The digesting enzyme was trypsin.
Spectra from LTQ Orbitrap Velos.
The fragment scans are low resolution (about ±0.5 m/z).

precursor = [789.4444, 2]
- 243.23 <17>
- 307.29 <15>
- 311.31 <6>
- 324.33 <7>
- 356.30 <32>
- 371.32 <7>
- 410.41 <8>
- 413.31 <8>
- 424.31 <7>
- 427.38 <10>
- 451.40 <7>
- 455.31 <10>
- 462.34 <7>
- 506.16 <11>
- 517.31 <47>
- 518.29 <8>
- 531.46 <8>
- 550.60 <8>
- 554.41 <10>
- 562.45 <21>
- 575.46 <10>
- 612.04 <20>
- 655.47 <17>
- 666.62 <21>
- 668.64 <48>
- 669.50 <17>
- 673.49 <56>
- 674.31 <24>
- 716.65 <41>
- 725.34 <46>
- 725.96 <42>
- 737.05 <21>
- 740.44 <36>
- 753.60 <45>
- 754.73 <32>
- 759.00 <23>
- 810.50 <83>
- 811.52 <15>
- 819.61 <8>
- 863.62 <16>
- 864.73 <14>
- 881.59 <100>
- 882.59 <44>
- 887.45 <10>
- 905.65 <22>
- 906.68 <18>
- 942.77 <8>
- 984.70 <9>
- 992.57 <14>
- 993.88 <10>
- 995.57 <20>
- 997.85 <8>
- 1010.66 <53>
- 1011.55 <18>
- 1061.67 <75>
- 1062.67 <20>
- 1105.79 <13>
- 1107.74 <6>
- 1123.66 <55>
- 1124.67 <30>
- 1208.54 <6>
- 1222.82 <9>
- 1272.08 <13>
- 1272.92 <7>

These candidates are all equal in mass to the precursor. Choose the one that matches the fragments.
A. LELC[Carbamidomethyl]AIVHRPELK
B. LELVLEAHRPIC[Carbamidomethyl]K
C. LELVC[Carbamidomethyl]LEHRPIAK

B, that is, LELVLEAHRPIC[Carbamidomethyl]K.

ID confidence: very high, 99%
Explained peaks: y(7) at 881.59, y(6) at 810.50, b(9) at 1061.67, y(5) at 673.49, y(9) at 1123.66, y(8) at 1010.66, y(11) 2+ at 668.64, y(4) at 517.31, y(7) isotope at 882.59, b(12) 2+ at 716.65, b(3) at 356.30, y(9) isotope at 1124.67, y(5) isotope at 674.31, b(8) at 905.65, y(9) 2+ at 562.45, b(9) isotope at 1062.67, y(10) 2+ at 612.04, y(8) isotope at 1011.55, b(2) at 243.23, y(5)-H2O at 655.47, y(2) at 307.29, y(6) isotope at 811.52, y(8)-H2O at 992.57, b(4) at 455.31, a(4) at 427.38, y(10) at 1222.82, y(4) isotope at 518.29, b(9) 2+ at 531.46, b(5)-H2O at 550.60